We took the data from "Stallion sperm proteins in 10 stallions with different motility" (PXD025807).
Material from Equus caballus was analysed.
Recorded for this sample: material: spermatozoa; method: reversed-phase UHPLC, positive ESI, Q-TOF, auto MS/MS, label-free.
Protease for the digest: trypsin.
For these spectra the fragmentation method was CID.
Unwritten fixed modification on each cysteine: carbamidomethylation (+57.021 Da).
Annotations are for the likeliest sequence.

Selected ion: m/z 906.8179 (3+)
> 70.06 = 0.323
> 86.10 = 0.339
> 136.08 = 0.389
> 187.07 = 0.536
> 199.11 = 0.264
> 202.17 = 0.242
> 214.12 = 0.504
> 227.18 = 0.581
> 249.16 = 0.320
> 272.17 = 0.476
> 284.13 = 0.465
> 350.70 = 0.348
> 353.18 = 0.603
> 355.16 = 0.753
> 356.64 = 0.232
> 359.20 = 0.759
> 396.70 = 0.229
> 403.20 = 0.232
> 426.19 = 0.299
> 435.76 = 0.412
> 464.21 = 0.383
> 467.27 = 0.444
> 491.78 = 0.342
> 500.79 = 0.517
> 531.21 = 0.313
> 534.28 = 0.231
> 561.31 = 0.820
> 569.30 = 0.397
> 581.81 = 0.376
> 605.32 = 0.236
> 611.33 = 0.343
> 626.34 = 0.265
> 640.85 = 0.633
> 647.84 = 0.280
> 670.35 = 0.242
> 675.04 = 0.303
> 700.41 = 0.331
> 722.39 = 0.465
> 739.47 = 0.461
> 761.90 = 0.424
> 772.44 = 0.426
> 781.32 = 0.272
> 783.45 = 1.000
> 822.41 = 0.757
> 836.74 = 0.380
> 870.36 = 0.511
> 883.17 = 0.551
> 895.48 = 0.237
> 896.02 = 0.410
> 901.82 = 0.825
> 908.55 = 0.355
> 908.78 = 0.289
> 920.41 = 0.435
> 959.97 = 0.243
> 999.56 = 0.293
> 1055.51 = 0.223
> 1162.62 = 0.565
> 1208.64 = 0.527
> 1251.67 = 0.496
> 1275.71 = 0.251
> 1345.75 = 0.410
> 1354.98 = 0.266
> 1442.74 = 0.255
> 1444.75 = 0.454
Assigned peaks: 70.06 [imm. P] | 86.10 [imm. L/I] | 136.08 [imm. Y] | 214.12 [internal AAA] | 359.20 [y3] | 435.76 [y8^2] | 569.30 [b10^2] | 581.81 [y10^2] | 700.41 [y6] | 783.45 [b6] | 999.56 [y9] | 1162.62 [y10] | 1208.64 [b11] | 1275.71 [y11] | 1442.74 [b13]
Top hit: RDWLVIPDAAAAYIYEAVNKVSPR with an M+1 precursor - 90%
Formula: C125H193N33O35
Calculated mass: 2716.4337 Da
Explained intensity: 25%
Bond coverage: 9 of 23
Precursor neutral mass: 2717.432 Da (M+1 peak)